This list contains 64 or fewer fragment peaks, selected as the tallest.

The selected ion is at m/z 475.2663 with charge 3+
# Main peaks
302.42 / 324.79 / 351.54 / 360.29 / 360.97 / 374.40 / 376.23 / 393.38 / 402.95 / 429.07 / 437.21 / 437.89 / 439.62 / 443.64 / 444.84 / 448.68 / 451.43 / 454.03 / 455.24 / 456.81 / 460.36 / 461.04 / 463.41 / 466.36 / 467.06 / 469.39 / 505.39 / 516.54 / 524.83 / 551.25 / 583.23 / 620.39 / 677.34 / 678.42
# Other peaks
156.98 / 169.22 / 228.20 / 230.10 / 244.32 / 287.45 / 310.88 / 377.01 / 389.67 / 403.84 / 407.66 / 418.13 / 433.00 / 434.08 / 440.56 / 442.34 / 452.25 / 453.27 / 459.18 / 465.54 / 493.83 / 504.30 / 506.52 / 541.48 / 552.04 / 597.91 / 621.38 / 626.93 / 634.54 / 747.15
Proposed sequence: RVHTGPVGDEK[TMT6plex] 99%
Monoisotopic mass: 1422.7782 Da
Matched intensity: 51%
Bond coverage: 8 of 10
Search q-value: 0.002
From protein: Nascent polypeptide-associated complex subunit beta (PAPYR_10044, A0ABQ8U6W8)
Protein positions: 33-43
Measured neutral mass: 1422.777 Da
Stretches of unproven order: V2-H3, T4-G5
Matched peaks:
* 376.23 = y(1) +K[TMT6plex]
* 505.39 = y(2) +E
* 620.39 = y(3) +D
* 310.88 = y(3)^2
* 677.34 = y(4) +G
* 437.21 = y(6)^2 +PV
* 516.54 = y(8)^2 +TG
* 634.54 = y(10)^2 +VH
* 393.38 = b(3) +RVH
* 551.25 = b(5) +TG
* 324.79 = b(6)^2 +P
* 374.40 = b(7)^2 +V
* 402.95 = b(8)^2 +G
* 460.36 = b(9)^2 +D
* 524.83 = b(10)^2 +E
* 451.43 = b(9)-H2O^2
* 228.20 = a(2)
* 469.39 = precursor-H2O^3
* 506.52 = y(2) M+1
* 621.38 = y(3) M+1
* 678.42 = y(4) M+1

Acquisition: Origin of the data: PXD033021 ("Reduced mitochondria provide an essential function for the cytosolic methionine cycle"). Sample origin: Paratrimastix pyriformis. The sample: material: cells; tmt channels: differential centrifugation subcellular fractions (LOPIT). The digestion used trypsin. Instrument: Orbitrap Fusion, CID. Fragments were measured at unit resolution, so match them within 0.5 m/z.